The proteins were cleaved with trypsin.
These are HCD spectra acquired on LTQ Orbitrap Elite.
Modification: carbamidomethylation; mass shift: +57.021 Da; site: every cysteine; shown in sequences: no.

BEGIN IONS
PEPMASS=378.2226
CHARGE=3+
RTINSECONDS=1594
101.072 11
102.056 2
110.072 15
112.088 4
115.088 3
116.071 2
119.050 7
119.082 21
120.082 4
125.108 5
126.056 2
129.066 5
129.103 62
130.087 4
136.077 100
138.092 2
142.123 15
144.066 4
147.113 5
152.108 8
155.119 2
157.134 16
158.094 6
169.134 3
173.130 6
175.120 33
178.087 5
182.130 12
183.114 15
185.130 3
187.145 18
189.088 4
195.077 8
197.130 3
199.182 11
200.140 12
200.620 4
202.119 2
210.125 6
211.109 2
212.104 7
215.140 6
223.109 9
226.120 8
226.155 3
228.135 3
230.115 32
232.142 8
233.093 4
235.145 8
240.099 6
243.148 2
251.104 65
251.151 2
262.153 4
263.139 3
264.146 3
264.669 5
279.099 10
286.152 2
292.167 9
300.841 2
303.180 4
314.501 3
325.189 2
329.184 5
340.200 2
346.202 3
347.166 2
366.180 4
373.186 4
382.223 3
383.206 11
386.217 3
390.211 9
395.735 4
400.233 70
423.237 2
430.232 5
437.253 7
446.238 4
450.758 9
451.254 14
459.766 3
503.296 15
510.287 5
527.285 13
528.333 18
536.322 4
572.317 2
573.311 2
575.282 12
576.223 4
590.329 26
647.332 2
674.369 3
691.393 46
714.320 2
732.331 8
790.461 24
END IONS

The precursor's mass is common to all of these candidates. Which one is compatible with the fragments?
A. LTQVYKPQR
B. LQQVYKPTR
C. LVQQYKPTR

The answer is A.

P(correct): 99%
Annotated peaks:
101.07,Q immonium
112.09,R-NH3 immonium
136.08,Y immonium
158.09,y1-NH3
175.12,y1
187.15,a2
197.13,b2-H2O
200.62,y3^2
215.14,b2
264.67,y4^2
286.15,y2-NH3
303.18,y2
325.19,b3-H2O
329.18,int TQV
346.20,y5^2
382.22,y3-H2O
383.21,y3-NH3
395.74,y6^2
400.23,y3
451.25,y7-NH3^2
459.77,y7^2
510.29,y8^2
528.33,y4
674.37,y5-NH3
691.39,y5
790.46,y6